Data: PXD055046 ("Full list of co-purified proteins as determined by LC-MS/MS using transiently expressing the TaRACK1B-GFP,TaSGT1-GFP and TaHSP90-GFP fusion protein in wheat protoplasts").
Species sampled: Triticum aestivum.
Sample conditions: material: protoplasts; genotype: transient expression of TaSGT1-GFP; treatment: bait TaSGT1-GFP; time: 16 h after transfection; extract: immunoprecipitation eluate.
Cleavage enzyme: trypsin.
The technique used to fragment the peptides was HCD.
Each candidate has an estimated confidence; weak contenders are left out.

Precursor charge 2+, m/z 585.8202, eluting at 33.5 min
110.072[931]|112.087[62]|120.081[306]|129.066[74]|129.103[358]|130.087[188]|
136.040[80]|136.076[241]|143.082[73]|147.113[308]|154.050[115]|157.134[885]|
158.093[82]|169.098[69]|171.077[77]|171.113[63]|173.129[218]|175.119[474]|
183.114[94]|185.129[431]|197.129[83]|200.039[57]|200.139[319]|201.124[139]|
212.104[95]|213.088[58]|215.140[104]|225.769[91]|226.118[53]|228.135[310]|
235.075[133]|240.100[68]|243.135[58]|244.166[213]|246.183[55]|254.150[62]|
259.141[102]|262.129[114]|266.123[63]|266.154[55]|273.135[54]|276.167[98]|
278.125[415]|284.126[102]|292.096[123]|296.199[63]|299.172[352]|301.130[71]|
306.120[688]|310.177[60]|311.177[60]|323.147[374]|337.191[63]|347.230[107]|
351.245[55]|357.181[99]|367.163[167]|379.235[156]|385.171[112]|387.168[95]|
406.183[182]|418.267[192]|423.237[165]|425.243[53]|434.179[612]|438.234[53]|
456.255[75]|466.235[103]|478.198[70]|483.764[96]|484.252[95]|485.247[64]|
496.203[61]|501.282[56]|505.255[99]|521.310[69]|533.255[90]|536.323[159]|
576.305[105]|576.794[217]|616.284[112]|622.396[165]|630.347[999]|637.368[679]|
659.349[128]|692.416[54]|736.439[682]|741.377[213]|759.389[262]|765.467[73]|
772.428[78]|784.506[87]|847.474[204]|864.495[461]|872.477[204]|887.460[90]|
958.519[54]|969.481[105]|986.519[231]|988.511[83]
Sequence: ALNLEPDATVK
Probability: 99%
Mods: none | Formula: C51H87N13O18 | Backbone bonds with an ion: 8 of 10 | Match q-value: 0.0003 | Precursor neutral mass: 1169.626 Da
Marked peaks: y6 630.347, a2 157.134, b2 185.129, y1-H2O 129.103, b3 299.172, y1 147.113, y7 759.389, y9 986.519, y7-H2O 741.377, y8 872.477, y4 418.267, y1-NH3 130.087, int PDAT 385.171, y3 347.230, int PDA 284.126, y9-NH3++ 485.247, y2 246.183